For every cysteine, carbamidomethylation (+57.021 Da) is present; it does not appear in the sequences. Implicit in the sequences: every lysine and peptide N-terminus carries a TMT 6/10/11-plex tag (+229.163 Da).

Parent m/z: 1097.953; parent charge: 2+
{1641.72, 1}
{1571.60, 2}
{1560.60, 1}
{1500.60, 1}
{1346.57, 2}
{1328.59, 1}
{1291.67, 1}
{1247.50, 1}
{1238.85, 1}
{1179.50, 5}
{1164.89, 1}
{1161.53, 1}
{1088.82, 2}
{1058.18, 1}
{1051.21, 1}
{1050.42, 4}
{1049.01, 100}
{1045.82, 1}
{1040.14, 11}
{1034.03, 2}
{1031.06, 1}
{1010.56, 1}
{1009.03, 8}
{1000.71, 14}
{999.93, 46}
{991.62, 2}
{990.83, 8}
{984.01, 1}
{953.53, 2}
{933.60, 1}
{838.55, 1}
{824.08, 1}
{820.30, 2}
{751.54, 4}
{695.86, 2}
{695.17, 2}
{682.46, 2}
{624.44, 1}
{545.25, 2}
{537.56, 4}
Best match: VSEHS(ph)S(ph)PEEEASPHQR [firm]
Mods: phosphorylation on S5 and phosphorylation on S6
Cleavages seen: 2 of 15
Taxon: Mus musculus
Measured neutral mass: 2193.891 Da
Order not shown by the fragments: V1-S6, P7-S12, P13-R16
Annotated peaks: {"y4": 537.56, "b5-H3PO4": 751.54, "precursor-H3PO4++": 1049.01, "precursor-H2O++": 1088.82, "y10": 1179.50, "b12-H3PO4": 1560.60}

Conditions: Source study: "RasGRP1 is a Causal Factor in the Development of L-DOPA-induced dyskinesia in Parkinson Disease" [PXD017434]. The biological source of the sample is Mus musculus. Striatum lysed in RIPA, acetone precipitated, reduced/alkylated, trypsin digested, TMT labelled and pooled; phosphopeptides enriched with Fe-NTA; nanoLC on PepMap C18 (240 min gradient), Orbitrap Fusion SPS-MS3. Experimental condition: material: striatum; treatment: L-DOPA; extract: phosphopeptide enrichment (Fe-NTA). Proteolytic enzyme: trypsin. Precursors were fragmented using CID; instrument: Orbitrap Fusion. Fragment tolerance: 0.5 m/z.